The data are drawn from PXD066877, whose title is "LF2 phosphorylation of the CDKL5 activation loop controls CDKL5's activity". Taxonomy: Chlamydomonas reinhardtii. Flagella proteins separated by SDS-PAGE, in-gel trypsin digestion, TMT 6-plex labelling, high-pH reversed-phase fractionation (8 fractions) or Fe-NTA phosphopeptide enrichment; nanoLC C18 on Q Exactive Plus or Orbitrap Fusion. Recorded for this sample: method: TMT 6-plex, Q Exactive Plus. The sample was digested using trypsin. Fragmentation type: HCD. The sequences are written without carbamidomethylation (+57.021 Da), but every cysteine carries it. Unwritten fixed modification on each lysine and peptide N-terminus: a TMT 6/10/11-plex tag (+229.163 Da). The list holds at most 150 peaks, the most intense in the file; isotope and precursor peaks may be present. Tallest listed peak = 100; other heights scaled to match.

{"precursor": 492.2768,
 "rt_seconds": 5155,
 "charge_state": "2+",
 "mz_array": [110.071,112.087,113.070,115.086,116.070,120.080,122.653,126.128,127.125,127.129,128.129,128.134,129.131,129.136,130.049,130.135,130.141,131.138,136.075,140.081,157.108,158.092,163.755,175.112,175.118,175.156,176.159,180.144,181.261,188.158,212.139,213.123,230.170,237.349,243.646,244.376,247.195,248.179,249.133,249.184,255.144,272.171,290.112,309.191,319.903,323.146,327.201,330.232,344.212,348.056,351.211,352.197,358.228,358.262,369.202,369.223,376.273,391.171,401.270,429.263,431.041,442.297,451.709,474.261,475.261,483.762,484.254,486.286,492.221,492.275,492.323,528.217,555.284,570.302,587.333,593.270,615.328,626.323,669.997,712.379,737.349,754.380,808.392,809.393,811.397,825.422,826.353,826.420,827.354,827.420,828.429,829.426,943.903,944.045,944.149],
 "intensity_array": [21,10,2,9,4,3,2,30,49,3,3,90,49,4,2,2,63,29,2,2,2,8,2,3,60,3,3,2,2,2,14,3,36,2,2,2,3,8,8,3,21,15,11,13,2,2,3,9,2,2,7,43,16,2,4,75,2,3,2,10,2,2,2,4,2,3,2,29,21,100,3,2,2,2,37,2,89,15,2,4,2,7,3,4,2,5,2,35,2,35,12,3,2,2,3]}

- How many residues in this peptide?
  A total of 7 residues.

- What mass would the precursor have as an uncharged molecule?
  Applying (m/z − 1.00728) × 2 yields 982.539 Da.

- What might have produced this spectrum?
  {"QAGEPPR": 0.99}

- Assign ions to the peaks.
  - 112.087: imm(R-NH3)
- 126.128: reporter
- 127.125: reporter
- 127.129: reporter
- 128.129: reporter
- 128.134: reporter
- 129.131: reporter
- 129.136: reporter
- 130.135: reporter
- 130.141: reporter
- 131.138: reporter
- 157.108: y1-H2O
- 158.092: y1-NH3
- 175.118: y1
- 230.170: tag ion
- 255.144: y2-NH3
- 272.171: y2
- 330.232: a1
- 351.211: y3-H2O
- 352.197: y3-NH3
- 358.228: b1
- 369.223: y3
- 401.270: a2
- 429.263: b2
- 483.762: precursor-NH3++
- 486.286: b3
- 492.275: precursor++
- 555.284: y5
- 587.333: a4
- 615.328: b4
- 626.323: y6
- 712.379: b5

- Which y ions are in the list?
  y1, y2, y3, y5 and y6.

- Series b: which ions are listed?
  b1, b2, b3, b4 and b5.

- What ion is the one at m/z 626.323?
  The peak at m/z 626.323 is y6: the last 6 residues (AGEPPR), charge 1+.

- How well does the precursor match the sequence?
  Calculated m/z: 492.2772; error: -0.8 ppm.